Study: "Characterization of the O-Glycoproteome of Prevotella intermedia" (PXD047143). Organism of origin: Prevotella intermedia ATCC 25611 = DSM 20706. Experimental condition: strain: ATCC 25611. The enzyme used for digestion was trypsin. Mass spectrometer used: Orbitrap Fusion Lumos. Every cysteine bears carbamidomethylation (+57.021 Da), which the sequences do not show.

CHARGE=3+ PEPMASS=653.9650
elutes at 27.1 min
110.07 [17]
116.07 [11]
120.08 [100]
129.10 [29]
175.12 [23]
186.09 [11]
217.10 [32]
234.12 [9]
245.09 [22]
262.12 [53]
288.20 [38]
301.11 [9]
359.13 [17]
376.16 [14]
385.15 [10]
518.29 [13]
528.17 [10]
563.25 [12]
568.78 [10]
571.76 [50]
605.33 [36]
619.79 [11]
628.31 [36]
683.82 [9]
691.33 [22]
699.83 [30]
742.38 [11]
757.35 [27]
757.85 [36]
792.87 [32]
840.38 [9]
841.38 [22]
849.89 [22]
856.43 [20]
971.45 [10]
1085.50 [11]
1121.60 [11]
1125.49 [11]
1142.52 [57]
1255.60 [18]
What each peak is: 175.12 = y1 +R, 288.20 = y2 +I, 518.29 = y4 +TE, 605.33 = y5 +S, 742.38 = y6 +H, 856.43 = y7 +N, 971.45 = y8 +D, 1085.50 = y9 +N, 1142.52 = y10 +G, 571.76 = y10^2+, 1255.60 = y11 +L, 628.31 = y11^2+, 699.83 = y12^2+ +E(me), 757.35 = y13^2+ +D, 792.87 = y14^2+ +A, 849.89 = y15^2+ +N, 262.12 = b2 +FN, 376.16 = b3 +N, 1125.49 = y10-17, 563.25 = y10-17^2+, 619.79 = y11-17^2+, 691.33 = y12-17^2+, 841.38 = y15-17^2+, 245.09 = b2-17, 359.13 = b3-17, 234.12 = a2, 186.09 = internal NA, 301.11 = internal NAD, 110.07 = Imm-H, 120.08 = Imm-F, 757.85 = y13^2+ iso1
Best candidate: FNNADE(me)LGNDNHSTEIR, probability 0.90
Mass error: +0.7 ppm
Matched intensity: 86%
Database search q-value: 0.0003
Order not fixed by the main ion series: F1-N2, T14-E15